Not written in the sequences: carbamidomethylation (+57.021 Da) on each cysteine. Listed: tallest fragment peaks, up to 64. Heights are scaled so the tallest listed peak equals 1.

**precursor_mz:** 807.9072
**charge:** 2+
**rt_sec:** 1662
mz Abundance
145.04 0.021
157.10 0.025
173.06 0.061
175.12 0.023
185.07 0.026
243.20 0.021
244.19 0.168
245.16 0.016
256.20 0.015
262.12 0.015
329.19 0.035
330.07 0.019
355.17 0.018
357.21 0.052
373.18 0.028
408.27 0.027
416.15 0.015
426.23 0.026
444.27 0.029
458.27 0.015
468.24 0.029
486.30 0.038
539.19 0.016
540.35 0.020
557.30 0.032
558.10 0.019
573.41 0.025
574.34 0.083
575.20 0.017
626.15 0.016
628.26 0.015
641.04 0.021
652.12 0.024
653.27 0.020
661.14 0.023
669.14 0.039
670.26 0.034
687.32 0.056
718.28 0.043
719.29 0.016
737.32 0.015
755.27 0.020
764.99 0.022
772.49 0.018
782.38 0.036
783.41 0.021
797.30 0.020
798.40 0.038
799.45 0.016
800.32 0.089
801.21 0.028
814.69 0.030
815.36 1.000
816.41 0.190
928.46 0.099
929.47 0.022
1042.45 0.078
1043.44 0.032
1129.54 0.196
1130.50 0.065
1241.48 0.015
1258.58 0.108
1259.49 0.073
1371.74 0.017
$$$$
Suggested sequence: TAALESNLPGSPNTSR
Reliability: almost certain
Mods: none | Molecular formula: C66H111N21O26 | Monoisotopic mass: 1613.8009 Da | Explained intensity: 81% | Backbone bonds with an ion: 11 of 15 | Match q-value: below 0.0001
Fragment assignments: 145.04 -> a2 | 157.10 -> y1-H2O | 173.06 -> b2 | 175.12 -> y1 | 244.19 -> b3 | 262.12 -> y2 | 329.19 -> a4 | 357.21 -> b4 | 408.27 -> y8²⁺ | 468.24 -> b5-H2O | 486.30 -> b5 | 557.30 -> y5-NH3 | 573.41 -> b6 | 574.34 -> y5 | 575.20 -> y5 13C | 687.32 -> b7 | 718.28 -> y7 | 719.29 -> y7 13C | 782.38 -> b8-H2O | 798.40 -> y8-NH3 | 799.45 -> y8-NH3 13C | 800.32 -> b8 | 801.21 -> b8 13C | 815.36 -> y8 | 816.41 -> y8 13C | 928.46 -> y9 | 929.47 -> y9 13C | 1042.45 -> y10 | 1043.44 -> y10 13C | 1129.54 -> y11 | 1130.50 -> y11 13C | 1258.58 -> y12 | 1259.49 -> y12 13C

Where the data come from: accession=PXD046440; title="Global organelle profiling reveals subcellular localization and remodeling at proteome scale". Species listed for the study: Homo sapiens and Human coronavirus OC43. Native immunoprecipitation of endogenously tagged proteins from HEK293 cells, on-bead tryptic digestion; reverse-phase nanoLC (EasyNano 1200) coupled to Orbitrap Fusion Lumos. Conditions of this sample: strain: HEK293; material: cells. The enzyme used for digestion was trypsin. Recorded with HCD fragmentation (instrument: Orbitrap Fusion Lumos). Fragments were measured at unit resolution, so match them within 0.5 m/z.